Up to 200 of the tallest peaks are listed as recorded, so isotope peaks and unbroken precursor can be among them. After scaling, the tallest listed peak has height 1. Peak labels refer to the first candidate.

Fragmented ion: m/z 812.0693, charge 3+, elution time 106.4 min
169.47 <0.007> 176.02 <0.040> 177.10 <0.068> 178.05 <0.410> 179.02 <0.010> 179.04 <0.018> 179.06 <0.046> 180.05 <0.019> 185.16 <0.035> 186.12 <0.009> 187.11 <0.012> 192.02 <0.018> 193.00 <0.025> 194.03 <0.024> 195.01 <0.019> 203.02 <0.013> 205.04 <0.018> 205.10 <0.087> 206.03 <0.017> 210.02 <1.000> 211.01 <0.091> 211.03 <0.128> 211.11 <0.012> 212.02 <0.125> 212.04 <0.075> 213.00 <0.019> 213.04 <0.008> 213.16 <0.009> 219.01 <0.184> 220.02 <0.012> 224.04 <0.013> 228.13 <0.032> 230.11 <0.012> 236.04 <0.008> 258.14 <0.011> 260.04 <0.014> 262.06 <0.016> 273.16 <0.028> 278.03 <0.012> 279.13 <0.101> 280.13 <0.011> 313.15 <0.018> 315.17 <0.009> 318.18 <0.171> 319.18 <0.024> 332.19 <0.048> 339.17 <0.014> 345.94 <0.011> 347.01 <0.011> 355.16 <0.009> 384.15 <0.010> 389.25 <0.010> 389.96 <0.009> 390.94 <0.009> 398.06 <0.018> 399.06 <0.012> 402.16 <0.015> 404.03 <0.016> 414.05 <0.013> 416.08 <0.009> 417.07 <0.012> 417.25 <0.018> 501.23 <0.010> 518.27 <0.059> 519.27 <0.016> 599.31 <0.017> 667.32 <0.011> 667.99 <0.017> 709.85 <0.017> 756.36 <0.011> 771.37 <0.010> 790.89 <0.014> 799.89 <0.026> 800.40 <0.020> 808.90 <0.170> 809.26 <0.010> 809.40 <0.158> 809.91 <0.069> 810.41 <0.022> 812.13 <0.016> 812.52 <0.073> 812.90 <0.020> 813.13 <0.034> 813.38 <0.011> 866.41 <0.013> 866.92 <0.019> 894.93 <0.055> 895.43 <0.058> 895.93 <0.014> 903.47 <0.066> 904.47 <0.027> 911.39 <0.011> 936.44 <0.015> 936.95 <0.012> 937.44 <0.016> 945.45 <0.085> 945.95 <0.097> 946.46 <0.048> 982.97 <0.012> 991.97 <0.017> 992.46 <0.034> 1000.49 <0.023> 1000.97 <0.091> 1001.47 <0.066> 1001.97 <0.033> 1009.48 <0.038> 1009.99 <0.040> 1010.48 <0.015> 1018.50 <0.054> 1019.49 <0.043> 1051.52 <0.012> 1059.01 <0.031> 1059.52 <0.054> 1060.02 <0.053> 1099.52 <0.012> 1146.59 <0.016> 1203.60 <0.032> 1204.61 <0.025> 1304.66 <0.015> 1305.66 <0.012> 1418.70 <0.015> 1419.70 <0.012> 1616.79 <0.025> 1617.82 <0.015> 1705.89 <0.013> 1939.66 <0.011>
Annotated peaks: 332.19 y3 +GQK, 518.27 y4 +W, 903.47 y8, 1018.50 y9 +N[+0.9840], 1146.59 y10 +K, 1203.60 y11 +G, 1304.66 y12 +T, 1418.70 y13 +N, 709.85 y13 2+, 1616.79 y15 +PT, 808.90 y15 2+, 866.41 y16 2+ +D, 894.93 y17 2+ +G, 945.45 y18 2+ +T, 1009.48 y19 2+ +Q, 1059.01 y20 2+ +V, 205.10 b2 +GF, 318.18 b3 +I, 417.25 b4 +V, 258.14 y2-NH3, 315.17 y3-NH3, 1000.49 y9-H2O, 501.23 y9-NH3 2+, 799.89 y15-H2O 2+, 936.44 y18-H2O 2+, 1000.97 y19-NH3 2+, 177.10 a2, 389.25 a4, 313.15 int. PTN, 402.16 int. QTGD, 319.18 b3 iso1, 519.27 y4 iso1, 800.40 y15-H2O 2+ iso1, 809.40 y15 2+ iso1, 809.91 y15 2+ iso2, 810.41 y15 2+ iso3, 866.92 y16 2+ iso1, 895.43 y17 2+ iso1, 895.93 y17 2+ iso2, 904.47 y8 iso1, 936.95 y18-H2O 2+ iso1, 945.95 y18 2+ iso1, 946.46 y18 2+ iso2, 1001.47 y19-NH3 2+ iso1, 1001.97 y19-NH3 2+ iso2, 1009.99 y19 2+ iso1, 1010.48 y19 2+ iso2, 1059.52 y20 2+ iso1, 1060.02 y20 2+ iso2, 1204.61 y11 iso1, 1305.66 y12 iso1, 1419.70 y13 iso1
First choice: GFIVQTGDPTNTGKN[+0.9840]GQSIWGQK 0.99
Modified residues: deamidation on N15; Chemical formula: C106H164N30O36; Monoisotopic mass: 2433.1925 Da; Precursor mass error: -2.6 ppm; Share of listed intensity explained: 40%; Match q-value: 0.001; Observed mass: 2433.186 Da; Order not fixed by the main ion series: G1-F2, P9-T10, G16-I19, G21-K23

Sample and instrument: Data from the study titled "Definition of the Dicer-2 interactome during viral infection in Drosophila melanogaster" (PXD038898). Organism of origin: Drosophila melanogaster. Experimental condition: material: whole adult flies; extract: anti-GFP immunoprecipitate. Protease: trypsin. Acquisition instrument: Q Exactive.